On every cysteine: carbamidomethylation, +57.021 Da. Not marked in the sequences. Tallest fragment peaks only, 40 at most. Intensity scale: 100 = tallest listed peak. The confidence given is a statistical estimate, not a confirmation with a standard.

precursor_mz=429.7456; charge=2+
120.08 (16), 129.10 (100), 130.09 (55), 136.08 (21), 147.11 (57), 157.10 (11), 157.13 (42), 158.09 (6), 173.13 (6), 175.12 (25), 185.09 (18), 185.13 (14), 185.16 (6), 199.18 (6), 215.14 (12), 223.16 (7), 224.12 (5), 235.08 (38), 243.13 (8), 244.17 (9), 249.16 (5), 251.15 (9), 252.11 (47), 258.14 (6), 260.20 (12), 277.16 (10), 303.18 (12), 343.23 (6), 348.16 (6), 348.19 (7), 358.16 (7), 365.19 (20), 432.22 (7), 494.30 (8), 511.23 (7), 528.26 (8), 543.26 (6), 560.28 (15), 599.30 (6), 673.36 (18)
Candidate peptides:
1. NHIYALK | 99%
Modified residues: none; Elemental formula: C40H63N11O10; Theoretical neutral mass: 857.4759 Da; Matched intensity: 71%; Cleavages seen: 5 of 6; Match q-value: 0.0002; Taxon: Treponema denticola; Order not fixed by the main ion series: N1-H2
Peak annotations:
120.08 16 unassigned
129.10 100 y1-H2O
130.09 55 y1-NH3
136.08 21 imm Y
147.11 57 y1
157.10 11 unassigned
157.13 42 int(AL-CO)
158.09 6 unassigned
173.13 6 unassigned
175.12 25 unassigned
185.09 18 unassigned
185.13 14 int(AL)
185.16 6 unassigned
199.18 6 unassigned
215.14 12 unassigned
223.16 7 int(HI-CO)
224.12 5 a2
235.08 38 b2-NH3
243.13 8 unassigned
244.17 9 unassigned
249.16 5 int(IY-CO)
251.15 9 int(HI)
252.11 47 b2
258.14 6 unassigned
260.20 12 y2
277.16 10 int(IY)
303.18 12 unassigned
343.23 6 unassigned
348.16 6 b3-NH3
348.19 7 int(IYA)
358.16 7 unassigned
365.19 20 b3
432.22 7 unassigned
494.30 8 y4
511.23 7 b4-NH3
528.26 8 b4
543.26 6 unassigned
560.28 15 unassigned
599.30 6 b5
673.36 18 unassigned

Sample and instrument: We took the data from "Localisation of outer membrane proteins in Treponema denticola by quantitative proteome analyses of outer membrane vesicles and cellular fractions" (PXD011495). Source species: Treponema denticola ATCC 35405. Recorded for this sample: strain: ATCC 35405. Cleaved with trypsin. The data come from Q Exactive.